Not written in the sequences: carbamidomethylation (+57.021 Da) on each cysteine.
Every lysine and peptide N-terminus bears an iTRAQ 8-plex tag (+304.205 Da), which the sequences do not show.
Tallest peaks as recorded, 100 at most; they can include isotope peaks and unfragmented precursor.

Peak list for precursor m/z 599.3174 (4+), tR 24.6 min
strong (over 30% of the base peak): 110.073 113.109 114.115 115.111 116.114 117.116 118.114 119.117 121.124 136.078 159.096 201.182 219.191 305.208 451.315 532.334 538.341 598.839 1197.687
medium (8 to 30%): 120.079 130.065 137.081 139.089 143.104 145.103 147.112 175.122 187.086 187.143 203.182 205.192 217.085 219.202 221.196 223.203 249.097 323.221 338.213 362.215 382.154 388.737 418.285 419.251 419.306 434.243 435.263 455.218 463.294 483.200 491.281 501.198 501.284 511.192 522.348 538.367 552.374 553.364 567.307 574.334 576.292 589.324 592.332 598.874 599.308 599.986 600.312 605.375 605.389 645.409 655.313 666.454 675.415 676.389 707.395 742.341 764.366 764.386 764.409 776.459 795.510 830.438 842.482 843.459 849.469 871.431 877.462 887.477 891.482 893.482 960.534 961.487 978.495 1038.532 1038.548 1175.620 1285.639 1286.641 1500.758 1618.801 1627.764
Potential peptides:
  WTDGLTLQHFDTHSK, secure
Formula: C94[13C]14H164N28[15N]2O31 | Calculated monoisotopic mass: 2393.2589 Da | Error: -7.7 ppm | Residues whose order the peaks leave open: D3-G4, T6-Q8
Annotation: 110.073: Imm-H; 113.109: tag reporter; 114.115: tag reporter; 115.111: tag reporter; 116.114: tag reporter; 117.116: tag reporter; 118.114: tag reporter; 119.117: tag reporter; 338.213: y3 2+; 388.737: y4 2+; 451.315: y1; 463.294: a1; 491.281: b1; 538.341: y2; 574.334: b2-H2O; 592.332: b2; 675.415: y3; 764.386: b4; 776.459: y4; 849.469: a5; 877.462: b5; 891.482: y5; 1038.548: y6; 1175.620: y7; 1285.639: y8-H2O; 1286.641: y8-H2O iso1; 1500.758: y10-NH3; 1618.801: b11

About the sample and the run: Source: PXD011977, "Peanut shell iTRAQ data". In terms of species, the sample is from Arachis hypogaea. Sample conditions: run type: fraction series; material: shell; extract: high-pH reversed-phase peptide fraction; itraq channels: mixed treatment conditions. Proteolysis: trypsin. Recorded on TripleTOF 5600.